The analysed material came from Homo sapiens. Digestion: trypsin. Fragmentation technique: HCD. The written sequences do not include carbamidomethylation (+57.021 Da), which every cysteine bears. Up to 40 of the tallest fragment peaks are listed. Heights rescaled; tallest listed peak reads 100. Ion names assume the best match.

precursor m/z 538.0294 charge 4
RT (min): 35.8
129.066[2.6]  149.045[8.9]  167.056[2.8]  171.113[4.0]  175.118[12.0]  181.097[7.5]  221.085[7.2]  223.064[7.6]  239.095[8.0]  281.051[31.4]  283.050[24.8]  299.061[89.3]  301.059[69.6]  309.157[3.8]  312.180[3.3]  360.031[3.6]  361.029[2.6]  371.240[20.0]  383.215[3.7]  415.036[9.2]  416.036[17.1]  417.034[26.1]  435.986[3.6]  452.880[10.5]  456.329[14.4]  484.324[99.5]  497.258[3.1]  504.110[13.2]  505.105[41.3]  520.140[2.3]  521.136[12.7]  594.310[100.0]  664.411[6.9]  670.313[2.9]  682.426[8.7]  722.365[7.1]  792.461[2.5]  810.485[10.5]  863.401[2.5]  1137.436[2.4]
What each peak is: y1 +R at 175.118; y2 +H at 312.180; y3 +A at 383.215; y4 +N at 497.258; y5 +P at 594.310; y6 +Q at 722.365; y11^2 at 670.313; b3 +RTI at 371.240; b4 +L at 484.324; b6 +PT at 682.426; b7 +Q at 810.485; b6-18 at 664.411; a4 at 456.329
Candidate sequences:
* RTILPTQVENM(+15.99)QQPNAHR (99%)
Modifications: oxidation on M11
Precursor error: +1.2 ppm
Explained intensity: 41%
Bond coverage: 10 of 17
From protein: Single-strand DNA endonuclease ASTE1 (ASTE1, Q2TB18)
Position in protein: 350-367
Taxon: Homo sapiens
Order not shown by the fragments: R1-I3, P5-T6, V8-Q12